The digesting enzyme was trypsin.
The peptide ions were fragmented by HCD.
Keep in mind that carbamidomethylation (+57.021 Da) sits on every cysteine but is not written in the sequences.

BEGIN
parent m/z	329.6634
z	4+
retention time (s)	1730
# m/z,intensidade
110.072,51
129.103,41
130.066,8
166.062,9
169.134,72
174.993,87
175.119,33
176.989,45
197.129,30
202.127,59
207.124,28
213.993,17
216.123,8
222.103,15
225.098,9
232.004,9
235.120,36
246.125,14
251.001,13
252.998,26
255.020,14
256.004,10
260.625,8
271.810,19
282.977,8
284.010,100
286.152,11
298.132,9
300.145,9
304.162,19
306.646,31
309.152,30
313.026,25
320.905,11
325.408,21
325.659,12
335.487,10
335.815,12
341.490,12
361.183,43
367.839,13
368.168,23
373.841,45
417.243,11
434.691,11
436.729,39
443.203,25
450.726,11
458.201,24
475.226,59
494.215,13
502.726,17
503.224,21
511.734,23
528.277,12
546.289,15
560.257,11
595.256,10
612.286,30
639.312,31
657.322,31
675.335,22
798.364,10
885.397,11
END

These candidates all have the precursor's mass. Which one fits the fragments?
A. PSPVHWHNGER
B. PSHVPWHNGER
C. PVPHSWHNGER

C
Matched ions (b and y): 7 for A, 7 for B and 15 for C.

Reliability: 99%
Peaks accounted for: 175.119 (y1+) | 304.162 (y2+) | 361.183 (y3+) | 475.226 (y4+) | 612.286 (y5+) | 306.646 (y5++) | 798.364 (y6+) | 885.397 (y7+) | 443.203 (y7++) | 511.734 (y8++) | 341.490 (y8+++) | 560.257 (y9++) | 373.841 (y9+++) | 197.129 (b2+) | 216.123 (b4++) | 286.152 (y2-H2O+) | 458.201 (y4-NH3+) | 595.256 (y5-NH3+) | 298.132 (y5-NH3++) | 434.691 (y7-NH3++) | 502.726 (y8-H2O++) | 169.134 (a2+) | 325.408 (precursor-NH3++++) | 207.124 (internal-PH-CO) | 225.098 (internal-HS) | 235.120 (internal-PH) | 110.072 (imm(H)) | 325.659 (precursor-NH3++++ isotope) | 503.224 (y8-H2O++ isotope)